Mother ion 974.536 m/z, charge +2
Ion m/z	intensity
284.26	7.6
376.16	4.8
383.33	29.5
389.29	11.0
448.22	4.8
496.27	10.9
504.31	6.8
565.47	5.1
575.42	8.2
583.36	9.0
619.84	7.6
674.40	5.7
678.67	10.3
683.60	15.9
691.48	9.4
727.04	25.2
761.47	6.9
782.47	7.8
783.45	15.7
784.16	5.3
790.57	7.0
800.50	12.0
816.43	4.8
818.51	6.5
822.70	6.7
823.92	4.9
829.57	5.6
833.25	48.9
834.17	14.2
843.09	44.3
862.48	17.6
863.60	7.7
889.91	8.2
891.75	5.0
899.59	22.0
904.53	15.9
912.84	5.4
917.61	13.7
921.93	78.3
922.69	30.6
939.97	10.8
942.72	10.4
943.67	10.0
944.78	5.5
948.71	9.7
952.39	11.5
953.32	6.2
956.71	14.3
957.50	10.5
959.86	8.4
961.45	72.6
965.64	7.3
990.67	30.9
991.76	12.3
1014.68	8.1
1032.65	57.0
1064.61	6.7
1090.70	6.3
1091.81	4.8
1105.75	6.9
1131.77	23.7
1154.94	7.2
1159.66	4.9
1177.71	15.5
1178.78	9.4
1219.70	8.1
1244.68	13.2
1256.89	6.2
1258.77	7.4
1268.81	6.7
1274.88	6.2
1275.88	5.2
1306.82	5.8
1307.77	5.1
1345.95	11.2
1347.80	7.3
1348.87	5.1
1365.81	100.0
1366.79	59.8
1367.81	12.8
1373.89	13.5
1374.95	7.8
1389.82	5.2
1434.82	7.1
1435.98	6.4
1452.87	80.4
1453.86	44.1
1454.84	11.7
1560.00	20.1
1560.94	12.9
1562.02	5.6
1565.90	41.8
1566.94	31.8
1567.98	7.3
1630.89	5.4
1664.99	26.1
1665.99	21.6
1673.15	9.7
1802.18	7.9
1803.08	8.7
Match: (cam)-LLVISPYDKTSVADIEK
Assignment confidence: fair, 65%
Close rivals: -
Precursor neutral mass: 1947.057 Da
Peak annotations: 1365.81: y12 | 1452.87: y13 | 1366.79: y12+i | 833.25: y15²⁺ | 1453.86: y13+i | 1565.90: y14 | 1566.94: y14+i | 990.67: y9 | 383.33: b3 | 1664.99: y15 | 727.04: y13²⁺ | 1665.99: y15+i | 1560.00: b14 | 862.48: y8 | 683.60: y12²⁺ | 783.45: y14²⁺ | 1373.89: b12 | 1560.94: b14+i | 991.76: y9+i | 389.29: y3 | 496.27: b4 or y9²⁺ | 1673.15: b15 | 583.36: b5 | 1803.08: b16+i | 889.91: y16²⁺ | 575.42: y5 | 1802.18: b16 | 1374.95: b12+i | 863.60: y8+i | 284.26: b2 | 965.64: precursor-H2O²⁺ | 1347.80: y12-H2O | 1434.82: y13-H2O | 761.47: y7 | 1105.75: y10 | 504.31: y4 | 1268.81: y11 | 1435.98: y13-H2O+i | 1256.89: b11-H2O | 1274.88: b11 | 674.40: y6 | 1275.88: b11+i | 1348.87: y12-H2O+i | 565.47: b5-H2O

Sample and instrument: The sample was prepared from Staphylococcus aureus subsp. aureus str. Newman. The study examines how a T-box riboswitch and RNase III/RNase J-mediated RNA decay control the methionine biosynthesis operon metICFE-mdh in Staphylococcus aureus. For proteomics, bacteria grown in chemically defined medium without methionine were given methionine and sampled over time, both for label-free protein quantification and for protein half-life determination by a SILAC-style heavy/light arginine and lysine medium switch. Sample conditions: strain: Newman; material: cells; medium: chemically defined medium without methionine; treatment: methionine addition after methionine deprivation; dose: 10 mM methionine; time: 240 min after methionine addition; method: Orbitrap Elite, label-free. The protease used was trypsin. Ion dissociation was performed by CID. MS2 resolution: low (0.5 m/z tolerance).